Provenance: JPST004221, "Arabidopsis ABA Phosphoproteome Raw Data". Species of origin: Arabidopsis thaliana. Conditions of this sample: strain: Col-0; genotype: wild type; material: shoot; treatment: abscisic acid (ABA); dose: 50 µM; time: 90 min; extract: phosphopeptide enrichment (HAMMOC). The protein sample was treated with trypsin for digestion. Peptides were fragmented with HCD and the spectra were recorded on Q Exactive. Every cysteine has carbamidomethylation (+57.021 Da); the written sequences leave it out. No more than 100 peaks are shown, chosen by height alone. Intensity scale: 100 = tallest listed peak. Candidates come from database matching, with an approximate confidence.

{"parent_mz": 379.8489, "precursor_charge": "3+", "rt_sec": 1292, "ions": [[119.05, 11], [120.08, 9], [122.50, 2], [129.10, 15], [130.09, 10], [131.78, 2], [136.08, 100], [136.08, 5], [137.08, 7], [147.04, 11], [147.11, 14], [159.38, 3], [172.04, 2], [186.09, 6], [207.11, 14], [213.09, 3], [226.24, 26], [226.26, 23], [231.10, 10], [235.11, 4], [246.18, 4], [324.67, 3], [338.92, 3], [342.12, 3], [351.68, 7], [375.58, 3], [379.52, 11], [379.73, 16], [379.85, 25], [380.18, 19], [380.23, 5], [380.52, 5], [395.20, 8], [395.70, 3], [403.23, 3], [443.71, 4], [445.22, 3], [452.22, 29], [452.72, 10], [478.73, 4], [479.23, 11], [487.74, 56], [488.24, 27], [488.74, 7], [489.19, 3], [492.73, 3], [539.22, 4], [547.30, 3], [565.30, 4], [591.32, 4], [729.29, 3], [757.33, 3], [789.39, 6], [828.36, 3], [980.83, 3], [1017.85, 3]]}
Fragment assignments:
y1	147.11
y2	246.18
y4	565.30
y5 2+	351.68
y6	789.39
y6 2+	395.20
y7 2+	452.22
y8 2+	487.74
b2	235.11
y1-H2O	129.10
y1-NH3	130.09
y7-NH3 2+	443.71
y8-H2O 2+	478.73
y8-NH3 2+	479.23
a2	207.11
precursor 3+	379.85
internal AN	186.09
Imm-Y	136.08
Imm-Y 13C	137.08
precursor 3+ 13C	380.18
precursor 3+ 13C2	380.52
y6 2+ 13C	395.70
y7 2+ 13C	452.72
y8 2+ 13C	488.24
y8 2+ 13C2	488.74
Peptide: YANSHEW[+3.9949]VK (confidence 90%)
Elemental formula: C51H72N14O16
Calculated monoisotopic mass: 1136.5251 Da
Error: -0.2 ppm
Observed mass: 1136.525 Da
Order not shown by the fragments: E6-W7